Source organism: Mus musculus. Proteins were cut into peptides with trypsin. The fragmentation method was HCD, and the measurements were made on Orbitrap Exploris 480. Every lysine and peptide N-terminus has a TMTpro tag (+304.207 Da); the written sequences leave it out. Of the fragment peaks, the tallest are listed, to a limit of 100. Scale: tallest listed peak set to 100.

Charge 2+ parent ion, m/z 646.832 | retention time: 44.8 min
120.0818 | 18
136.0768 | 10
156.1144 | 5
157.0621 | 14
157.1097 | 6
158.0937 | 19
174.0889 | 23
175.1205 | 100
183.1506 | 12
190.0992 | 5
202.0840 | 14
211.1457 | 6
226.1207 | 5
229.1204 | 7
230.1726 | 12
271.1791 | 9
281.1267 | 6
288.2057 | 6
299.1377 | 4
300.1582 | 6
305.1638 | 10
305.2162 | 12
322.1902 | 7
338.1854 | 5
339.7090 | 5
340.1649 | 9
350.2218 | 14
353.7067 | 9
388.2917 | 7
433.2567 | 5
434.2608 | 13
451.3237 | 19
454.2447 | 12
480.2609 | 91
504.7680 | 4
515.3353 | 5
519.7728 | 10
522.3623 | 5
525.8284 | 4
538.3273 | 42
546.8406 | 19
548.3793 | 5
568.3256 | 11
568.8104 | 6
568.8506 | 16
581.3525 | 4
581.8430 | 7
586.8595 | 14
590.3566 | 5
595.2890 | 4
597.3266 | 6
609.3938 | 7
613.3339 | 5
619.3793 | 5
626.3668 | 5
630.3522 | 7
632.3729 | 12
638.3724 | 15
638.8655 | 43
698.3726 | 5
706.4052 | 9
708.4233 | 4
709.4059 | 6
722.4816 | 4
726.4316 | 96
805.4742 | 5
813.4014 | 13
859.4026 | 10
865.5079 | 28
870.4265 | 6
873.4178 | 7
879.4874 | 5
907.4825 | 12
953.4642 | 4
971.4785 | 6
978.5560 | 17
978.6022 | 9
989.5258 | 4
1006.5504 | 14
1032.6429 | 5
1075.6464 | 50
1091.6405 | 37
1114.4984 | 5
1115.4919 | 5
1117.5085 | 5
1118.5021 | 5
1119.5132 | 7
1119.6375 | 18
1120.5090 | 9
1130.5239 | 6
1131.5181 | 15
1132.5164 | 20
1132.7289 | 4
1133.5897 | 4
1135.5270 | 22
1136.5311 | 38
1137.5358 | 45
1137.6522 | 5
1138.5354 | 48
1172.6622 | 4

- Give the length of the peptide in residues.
  8 residues in total.

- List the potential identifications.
  EYTDGTFR, 0.99

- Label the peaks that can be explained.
  175.1205 = y1, 480.2609 = y4, 158.0937 = y1-NH3, 120.0818 = F immonium, 813.4014 = b4, 434.2608 = b1, 305.2162 = whole tag, 136.0768 = Y immonium, 859.4026 = y7, 305.1638 = y2-NH3, 322.1902 = y2, 971.4785 = b6, 157.1097 = y1-H2O, 870.4265 = b5, 597.3266 = b2, 698.3726 = b3, 595.2890 = y5, 953.4642 = b6-H2O

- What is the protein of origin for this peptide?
  Hephaestin (Heph, Q9Z0Z4), residues 787 to 794.